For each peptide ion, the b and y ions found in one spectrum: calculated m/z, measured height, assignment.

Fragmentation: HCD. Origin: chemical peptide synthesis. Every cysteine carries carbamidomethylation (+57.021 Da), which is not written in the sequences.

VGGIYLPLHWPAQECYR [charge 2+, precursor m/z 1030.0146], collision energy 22
175.119 / 13 [y1]
327.203 / 9 [b4]
490.266 / 21 [b5]
603.350 / 51 [b6]
728.843 / 64 [y11^2]
785.385 / 29 [y12^2]
813.487 / 14 [b8]
866.917 / 24 [y13^2]
923.404 / 100 [y7]
950.546 / 34 [b9]
951.970 / 15 [y15^2]
980.480 / 13 [y16^2]
1109.483 / 54 [y8]
1136.625 / 66 [b10]
1246.542 / 29 [y9]
1456.679 / 95 [y11]
1561.816 / 13 [b14]
1845.911 / 11 [y14]

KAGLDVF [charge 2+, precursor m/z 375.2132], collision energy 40
166.086 / 100 [y1]
200.139 / 6 [b2]
257.161 / 8 [b3]
265.155 / 1 [y2]
370.245 / 9 [b4]
485.272 / 19 [b5]
584.340 / 1 [b6]

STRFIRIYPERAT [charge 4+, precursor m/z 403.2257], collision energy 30
120.066 / 16 [y1]
189.087 / 2 [b2]
191.103 / 2 [y2]
287.153 / 14 [y5^2]
347.204 / 33 [y3]
381.224 / 100 [b6^2]
437.767 / 40 [b7^2]
473.933 / 19 [b11^3]
474.605 / 19 [y11^3]
476.246 / 39 [y4]
503.277 / 6 [y8^2]
508.288 / 35 [y12^3]
519.298 / 80 [b8^2]
559.819 / 6 [y9^2]
573.299 / 34 [y5]
605.341 / 3 [b5]
632.346 / 6 [b10^2]
633.354 / 5 [y10^2]

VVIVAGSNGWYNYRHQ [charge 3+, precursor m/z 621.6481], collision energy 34
147.076 / 35 [y1]
199.144 / 100 [b2]
284.135 / 13 [y2]
312.228 / 38 [b3]
411.297 / 5 [b4]
440.236 / 12 [y3]
440.707 / 5 [y6^2]
482.334 / 2 [b5]
533.746 / 8 [y7^2]
562.257 / 49 [y8^2]
603.300 / 17 [y4]
717.343 / 33 [y5]
880.406 / 41 [y6]
1066.485 / 12 [y7]
1123.507 / 25 [y8]

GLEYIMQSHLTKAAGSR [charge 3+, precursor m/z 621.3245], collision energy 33
171.113 / 49 [b2]
175.119 / 6 [y1]
295.174 / 2 [y6^2]
300.155 / 29 [b3]
319.172 / 8 [y3]
390.210 / 11 [y4]
402.240 / 3 [y8^2]
461.247 / 18 [y5]
463.219 / 7 [b4]
470.770 / 18 [y9^2]
514.286 / 22 [y10^2]
578.315 / 23 [y11^2]
589.342 / 15 [y6]
643.835 / 100 [y12^2]
690.389 / 33 [y7]
700.377 / 63 [y13^2]
701.363 / 9 [b12^2]
781.909 / 63 [y14^2]
846.430 / 50 [y15^2]
940.532 / 17 [y9]
1027.564 / 26 [y10]
1155.623 / 11 [y11]
1286.663 / 7 [y12]

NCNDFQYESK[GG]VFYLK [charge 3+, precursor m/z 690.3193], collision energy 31
147.113 / 73 [y1]
260.197 / 66 [y2]
275.081 / 71 [b2]
423.260 / 70 [y3]
456.271 / 18 [y6^2]
499.787 / 47 [y7^2]
504.151 / 39 [b4]
570.329 / 100 [y4]
645.840 / 54 [y9^2]
651.219 / 26 [b5]
669.397 / 80 [y5]
709.869 / 11 [y10^2]
779.278 / 37 [b6]
783.404 / 36 [y11^2]
840.917 / 28 [y12^2]
897.938 / 36 [y13^2]
911.535 / 34 [y6]
942.341 / 14 [b7]
977.954 / 11 [y14^2]
998.567 / 86 [y7]
1127.609 / 60 [y8]
1290.673 / 59 [y9]

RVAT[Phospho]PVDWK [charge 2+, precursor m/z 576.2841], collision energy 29
147.113 / 19 [y1]
256.177 / 3 [b2]
327.214 / 6 [b3]
333.192 / 100 [y2]
448.219 / 18 [y3]
498.234 / 2 [y8^2]
503.231 / 1 [b8^2]
508.228 / 6 [b4]
644.340 / 44 [y5]
704.349 / 15 [b6]
819.376 / 68 [b7]
1005.455 / 8 [b8]

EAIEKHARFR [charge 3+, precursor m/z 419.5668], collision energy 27
175.119 / 3 [y1]
201.087 / 6 [b2]
275.166 / 6 [y4^2]
314.171 / 1 [b3]
343.696 / 26 [y5^2]
407.743 / 49 [y6^2]
472.265 / 100 [y7^2]
528.807 / 74 [y8^2]
541.791 / 2 [b9^2]
564.325 / 20 [y9^2]